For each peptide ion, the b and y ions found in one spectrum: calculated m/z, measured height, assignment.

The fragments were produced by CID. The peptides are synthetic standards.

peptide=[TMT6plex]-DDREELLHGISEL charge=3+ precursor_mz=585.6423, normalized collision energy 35
345.197	22	b1
348.177	8	y3
373.188	2	b4(2+)
437.709	5	b5(2+)
460.224	36	b2
461.261	10	y4
494.251	8	b6(2+)
518.282	8	y5
550.793	19	b7(2+)
570.301	15	y10(2+)
616.325	2	b3
619.322	63	b8(2+)
648.351	63	y11(2+)
655.341	5	y6
704.375	100	b10(2+)
705.865	44	y12(2+)
747.891	17	b11(2+)
768.425	2	y7
812.412	29	b12(2+)
1100.578	2	b7

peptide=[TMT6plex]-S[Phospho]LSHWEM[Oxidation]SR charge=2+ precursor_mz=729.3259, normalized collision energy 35
262.151	15	y2
269.618	4	y4(2+)
362.658	4	y5(2+)
367.675	8	b4(2+)
397.169	45	b1
409.186	48	y3
431.187	9	y6(2+)
460.715	5	b5(2+)
474.703	37	y7(2+)
510.253	13	b2
525.236	6	b6(2+)
531.245	8	y8(2+)
538.229	33	y4
597.285	16	b3
598.754	23	b7(2+)
642.270	29	b8(2+)
734.344	10	b4
861.367	100	y6
920.423	40	b5
948.399	71	y7
1049.465	62	b6
1061.483	82	y8
1196.501	10	b7
1283.533	18	b8

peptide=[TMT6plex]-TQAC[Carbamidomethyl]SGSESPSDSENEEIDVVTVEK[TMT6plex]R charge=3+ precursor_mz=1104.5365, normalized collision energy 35
331.218	3	b1
431.271	4	y5(2+)
459.276	5	b2
480.806	4	y6(2+)
530.314	36	b3
532.377	8	y2
587.853	4	y8(2+)
644.395	10	y9(2+)
661.419	9	y3
690.344	4	b4
708.917	10	y10(2+)
760.488	4	y4
773.438	2	y11(2+)
777.376	9	b5
830.459	20	y12(2+)
834.398	8	b6
861.536	20	y5
894.981	4	y13(2+)
921.430	7	b7
938.497	100	y14(2+)
960.604	15	y6
996.010	4	y15(2+)
1039.526	7	y16(2+)
1050.472	70	b8
1059.672	17	y7
1088.053	21	y17(2+)
1131.569	36	y18(2+)
1137.504	42	b9
1174.699	14	y8
1196.090	7	y19(2+)
1234.557	1	b10
1239.606	9	y20(2+)
1268.117	7	y21(2+)
1287.783	12	y9
1311.633	9	y22(2+)
1321.589	7	b11
1391.648	7	y23(2+)
1416.826	11	y10
1427.167	8	y24(2+)
1436.616	62	b12
1523.648	3	b13
1545.869	2	y11
1569.245	29	b25(2+)
1652.691	6	b14
1659.911	6	y12
1788.954	1	y13
1875.986	4	y14
1895.776	6	b16

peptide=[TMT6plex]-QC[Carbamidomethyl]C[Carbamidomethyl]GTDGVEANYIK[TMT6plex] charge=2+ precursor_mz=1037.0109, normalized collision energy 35
358.229	7	b1
376.276	16	y1
489.360	7	y2
518.259	4	b2
652.423	10	y3
678.290	4	b3
735.312	3	b4
766.466	9	y4
836.359	5	b5
837.503	23	y5
951.386	100	b6
966.546	15	y6
1008.408	26	b7
1065.614	4	y7
1107.476	12	b8
1122.636	82	y8
1236.519	18	b9
1237.663	13	y9
1307.556	7	b10
1338.710	2	y10
1395.732	5	y11
1421.599	7	b11
1555.762	3	y12
1584.662	9	b12
1697.746	12	b13
1715.793	6	y13

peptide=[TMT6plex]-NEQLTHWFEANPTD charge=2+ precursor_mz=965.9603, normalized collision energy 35
332.145	5	y3
446.188	3	y4
473.256	3	b2
517.225	1	y5
569.796	13	b7(2+)
601.314	5	b3
643.330	16	b8(2+)
646.268	1	y6
707.851	27	b9(2+)
714.398	7	b4
729.836	2	y12(2+)
743.370	30	b10(2+)
793.336	7	y7
794.357	3	y13(2+)
800.391	100	b11(2+)
815.446	53	b5
848.918	4	b12(2+)
899.442	25	b13(2+)
952.505	10	b6
979.416	1	y8
1116.474	3	y9
1138.584	11	b7
1217.522	2	y10
1285.653	7	b8
1414.695	5	b9
1485.732	6	b10
1599.775	7	b11

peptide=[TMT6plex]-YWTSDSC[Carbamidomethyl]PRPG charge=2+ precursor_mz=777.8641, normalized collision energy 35
393.234	14	b1
426.246	7	y4
579.313	9	b2
581.751	2	y10(2+)
586.277	6	y5
673.309	100	y6
680.361	8	b3
691.822	30	b9(2+)
740.348	26	b10(2+)
767.393	4	b4
788.336	2	y7
875.368	6	y8
882.419	84	b5
969.452	5	b6
976.415	14	y9
1129.482	14	b7
1162.495	17	y10
1382.636	1	b9

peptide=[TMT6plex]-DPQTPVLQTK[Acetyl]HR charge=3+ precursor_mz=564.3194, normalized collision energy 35
175.119	8	y1
241.645	3	y3(2+)
292.169	4	y4(2+)
312.178	13	y2
345.197	39	b1
356.198	5	y5(2+)
412.741	32	y6(2+)
442.250	5	b2
462.275	5	y7(2+)
482.283	27	y3
510.801	100	y8(2+)
570.308	27	b3
583.331	51	y4
625.354	2	y10(2+)
671.356	80	b4
673.881	45	y11(2+)
690.390	2	b10(2+)
711.390	64	y5
758.920	21	b11(2+)
768.409	15	b5
824.474	48	y6
867.477	36	b6
923.542	8	y7
980.561	11	b7
1020.595	20	y8
1108.620	3	b8
1121.643	1	y9
1209.668	2	b9
1379.773	1	b10

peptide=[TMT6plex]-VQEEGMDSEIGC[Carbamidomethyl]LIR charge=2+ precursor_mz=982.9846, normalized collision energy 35
329.239	11	b1
401.287	3	y3
457.297	14	b2
561.318	3	y4
586.340	25	b3
618.339	12	y5
715.382	33	b4
731.423	30	y6
754.840	2	y13(2+)
772.404	10	b5
818.869	1	y14(2+)
860.466	5	y7
903.444	14	b6
947.498	100	y8
1018.471	88	b7
1062.525	10	y9
1105.503	5	b8
1193.565	5	y10
1234.546	32	b9
1250.587	32	y11
1347.630	14	b10
1379.629	17	y12
1404.651	5	b11
1508.672	9	y13
1564.682	4	b12
1636.731	11	y14
1677.766	5	b13
1790.850	8	b14

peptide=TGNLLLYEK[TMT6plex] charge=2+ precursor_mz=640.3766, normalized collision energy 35
273.119	5	b3
376.276	45	y1
386.203	9	b4
447.779	2	y5(2+)
499.287	22	b5
504.321	9	y6(2+)
505.318	65	y2
561.342	4	y7(2+)
589.853	5	y8(2+)
612.372	54	b6
668.382	100	y3
775.435	12	b7
781.466	74	y4
894.550	25	y5
904.477	12	b8
1007.634	3	y6
1121.677	4	y7

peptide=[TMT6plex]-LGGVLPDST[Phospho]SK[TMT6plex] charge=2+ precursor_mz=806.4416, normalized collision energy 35
343.254	12	b1
376.276	37	y1
400.276	7	b2
423.694	1	y5(2+)
457.297	7	b3
463.308	56	y2
472.220	1	y6(2+)
528.762	8	y7(2+)
556.366	31	b4
578.297	4	y8(2+)
606.807	8	y9(2+)
635.318	1	y10(2+)
644.322	3	y3
669.450	79	b5
731.354	25	y4
766.502	100	b6
846.381	11	y5
881.529	68	b7
943.434	37	y6
968.561	5	b8
1056.518	9	y7
1149.575	1	b9
1155.586	1	y8
1212.607	5	y9
1236.607	8	b10
1269.629	11	y10